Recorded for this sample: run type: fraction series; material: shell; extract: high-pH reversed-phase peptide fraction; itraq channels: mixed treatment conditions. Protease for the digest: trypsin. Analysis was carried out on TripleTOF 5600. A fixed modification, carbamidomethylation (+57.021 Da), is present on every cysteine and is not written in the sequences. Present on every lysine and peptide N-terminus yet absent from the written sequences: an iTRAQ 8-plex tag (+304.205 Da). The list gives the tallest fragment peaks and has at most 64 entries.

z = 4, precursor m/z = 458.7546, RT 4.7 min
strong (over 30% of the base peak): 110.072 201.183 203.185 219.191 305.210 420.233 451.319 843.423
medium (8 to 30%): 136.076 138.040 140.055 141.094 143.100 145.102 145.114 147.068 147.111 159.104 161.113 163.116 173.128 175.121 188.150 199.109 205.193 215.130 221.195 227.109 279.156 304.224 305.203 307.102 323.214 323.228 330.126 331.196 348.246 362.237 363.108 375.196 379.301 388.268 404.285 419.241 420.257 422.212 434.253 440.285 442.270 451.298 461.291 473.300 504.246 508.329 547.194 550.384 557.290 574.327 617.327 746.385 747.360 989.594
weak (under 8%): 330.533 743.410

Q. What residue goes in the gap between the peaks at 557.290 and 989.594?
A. The match is lysine (K) with an iTRAQ 8-plex tag: gap 432.304, residue mass 432.300.

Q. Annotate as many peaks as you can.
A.
y1 +R 175.12
y3 +AE 375.20
y4 +E 504.25
y5 +L 617.33
y7 +PE 843.42
y7^2+ 422.21
b1 +D 420.23
b2 +H 557.29
b2^2+ 279.16
b3 +K 989.59
b3^3+ 330.53
internal EAE 330.13
Imm-H 110.07
tag ion 305.21

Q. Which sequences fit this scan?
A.
1. DHKPELEAER, probability 99%

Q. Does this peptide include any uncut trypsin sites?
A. No, none.

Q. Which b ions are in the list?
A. b1, b2 and b3.

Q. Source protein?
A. protein-serine/threonine phosphatase (Ahy_A09g046720, A0A445BQQ2), residues 221 to 230 (other genes whose proteins hold it: 1).

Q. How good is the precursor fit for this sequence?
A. That is an error of -8.5 ppm, since the calculated m/z is 458.7585.